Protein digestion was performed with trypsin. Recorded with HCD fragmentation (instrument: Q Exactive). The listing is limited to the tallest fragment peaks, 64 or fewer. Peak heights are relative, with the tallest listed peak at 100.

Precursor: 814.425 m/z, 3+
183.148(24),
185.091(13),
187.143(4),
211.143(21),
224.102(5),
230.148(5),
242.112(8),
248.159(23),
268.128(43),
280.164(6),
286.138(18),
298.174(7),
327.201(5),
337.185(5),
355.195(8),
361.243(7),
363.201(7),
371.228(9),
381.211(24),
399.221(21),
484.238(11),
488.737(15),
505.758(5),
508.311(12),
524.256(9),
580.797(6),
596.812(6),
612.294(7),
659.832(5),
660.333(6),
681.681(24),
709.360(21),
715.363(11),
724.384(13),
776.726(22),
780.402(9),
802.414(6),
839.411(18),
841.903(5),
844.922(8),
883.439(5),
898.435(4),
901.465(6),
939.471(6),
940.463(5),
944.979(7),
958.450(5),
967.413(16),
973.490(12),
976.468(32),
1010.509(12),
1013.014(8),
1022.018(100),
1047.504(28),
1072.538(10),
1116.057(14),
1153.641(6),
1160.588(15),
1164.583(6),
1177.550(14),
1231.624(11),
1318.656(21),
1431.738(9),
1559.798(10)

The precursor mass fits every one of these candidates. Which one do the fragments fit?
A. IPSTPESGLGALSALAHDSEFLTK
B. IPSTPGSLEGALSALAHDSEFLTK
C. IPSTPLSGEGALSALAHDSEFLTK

Final answer: B, IPSTPGSLEGALSALAHDSEFLTK.

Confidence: 0.99
Annotated peaks: {"a2": 183.148, "int(PS)": 185.091, "b2": 211.143, "int(PGS-H2O)": 224.102, "y2-H2O": 230.148, "int(PGS)": 242.112, "y2": 248.159, "int(PST-H2O)": 268.128, "b3-H2O": 280.164, "int(PST)": 286.138, "b3": 298.174, "int(PGSL)": 355.195, "y3": 361.243, "a4": 371.228, "b4-H2O": 381.211, "b4": 399.221, "int(PGSLE)": 484.238, "y8^2": 488.737, "y4": 508.311, "y9^2": 524.256, "y10^2": 580.797, "y12^2": 659.832, "y12^2 M+1": 660.333, "y21^3": 715.363, "y6": 724.384, "y23^3": 776.726, "y15^2": 780.402, "y7": 839.411, "y16^2": 844.922, "y17^2": 901.465, "b10": 939.471, "y18^2": 944.979, "y8-H2O": 958.450, "y19^2": 973.490, "y8": 976.468, "b11": 1010.509, "y20-H2O^2": 1013.014, "y20^2": 1022.018, "y9": 1047.504, "y21^2": 1072.538, "y22^2": 1116.057, "y10": 1160.588, "y23^2": 1164.583, "y11": 1231.624, "y12": 1318.656, "y13": 1431.738, "y15": 1559.798}